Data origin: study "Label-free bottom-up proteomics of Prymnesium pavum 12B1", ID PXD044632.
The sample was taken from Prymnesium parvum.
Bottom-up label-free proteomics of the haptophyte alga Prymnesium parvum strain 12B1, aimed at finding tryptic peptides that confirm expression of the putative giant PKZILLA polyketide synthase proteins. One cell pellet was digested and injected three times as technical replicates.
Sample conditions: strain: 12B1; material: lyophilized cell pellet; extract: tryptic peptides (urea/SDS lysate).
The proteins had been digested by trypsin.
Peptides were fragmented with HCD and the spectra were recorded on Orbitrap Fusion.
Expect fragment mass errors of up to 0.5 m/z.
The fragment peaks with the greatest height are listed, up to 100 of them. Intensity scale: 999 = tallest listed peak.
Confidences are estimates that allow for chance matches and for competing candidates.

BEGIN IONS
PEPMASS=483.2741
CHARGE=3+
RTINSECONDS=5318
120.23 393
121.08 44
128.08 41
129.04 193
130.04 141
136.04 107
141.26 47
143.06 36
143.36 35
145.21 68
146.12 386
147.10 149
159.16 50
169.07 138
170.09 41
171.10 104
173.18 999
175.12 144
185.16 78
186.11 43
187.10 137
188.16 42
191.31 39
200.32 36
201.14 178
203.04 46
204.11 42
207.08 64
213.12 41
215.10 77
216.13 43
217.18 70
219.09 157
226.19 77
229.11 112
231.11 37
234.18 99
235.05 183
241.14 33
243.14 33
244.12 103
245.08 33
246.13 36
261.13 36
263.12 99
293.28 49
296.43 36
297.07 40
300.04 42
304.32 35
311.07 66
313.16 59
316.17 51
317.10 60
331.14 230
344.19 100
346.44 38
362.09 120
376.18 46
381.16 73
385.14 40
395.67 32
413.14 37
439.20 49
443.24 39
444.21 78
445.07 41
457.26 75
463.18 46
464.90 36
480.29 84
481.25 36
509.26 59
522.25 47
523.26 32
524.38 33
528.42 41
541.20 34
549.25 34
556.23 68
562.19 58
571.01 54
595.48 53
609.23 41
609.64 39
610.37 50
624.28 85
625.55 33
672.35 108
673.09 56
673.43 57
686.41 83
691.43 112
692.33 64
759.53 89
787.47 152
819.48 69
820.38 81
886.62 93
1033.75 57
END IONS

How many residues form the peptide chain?
The peptide is 13 residues long.

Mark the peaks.
147.10: y1 +K, 234.18: y2 +S, 686.41: y6, 344.19: y6++, 787.47: y7 +T, 263.12: y7+++, 886.62: y8 +V, 624.28: y11++ +VDF, 201.14: b2 +SL, 129.04: y1-H2O, 313.16: y3-H2O, 173.18: a2, 331.14: y3 or b6++, 672.35: y12-NH3++ or y12-H2O++, 120.23: Imm-F

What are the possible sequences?
SLVDFVTNKLPSK 99%